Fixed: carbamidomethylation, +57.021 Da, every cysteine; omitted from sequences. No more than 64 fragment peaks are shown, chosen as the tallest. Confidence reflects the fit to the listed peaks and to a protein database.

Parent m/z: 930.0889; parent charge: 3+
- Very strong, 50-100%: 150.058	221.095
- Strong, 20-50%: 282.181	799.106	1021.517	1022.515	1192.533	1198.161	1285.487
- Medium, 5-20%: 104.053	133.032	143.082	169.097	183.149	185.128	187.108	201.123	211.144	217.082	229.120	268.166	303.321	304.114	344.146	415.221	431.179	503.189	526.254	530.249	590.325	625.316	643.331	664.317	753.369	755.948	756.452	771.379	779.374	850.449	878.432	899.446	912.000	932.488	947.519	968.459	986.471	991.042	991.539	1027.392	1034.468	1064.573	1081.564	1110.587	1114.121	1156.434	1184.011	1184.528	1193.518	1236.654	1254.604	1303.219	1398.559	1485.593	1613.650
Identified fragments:
150.06 y1
221.10 y2
187.11 b2
415.22 b4
530.25 b5
643.33 b6
771.38 b7
899.45 b8
986.47 b9
1192.53 b21(2+)
169.10 b2-H2O
282.18 b3-H2O
625.32 b6-H2O
753.37 b7-H2O
968.46 b9-H2O
1081.56 b10-H2O
1184.01 b21-NH3(2+)
304.11 int. STD
344.15 int. LDD
431.18 int. SLDD
104.05 immonium M
Proposed peptides:
1. VSLDDLQQSIEEDEDHVQSTDIAAM	fairly confident, 90%
Molecular formula: C114H182N30O49S
Precursor mass error: +2.0 ppm
Intensity explained: 42%
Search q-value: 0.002
Neutral mass: 2787.245 Da
Specificity: one end was not made by the enzyme
Order not fixed by the main ion series: V1-S2, L3-D4, I10-D21, I22-A23

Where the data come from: The digesting enzyme was trypsin. Fragmentation method: HCD.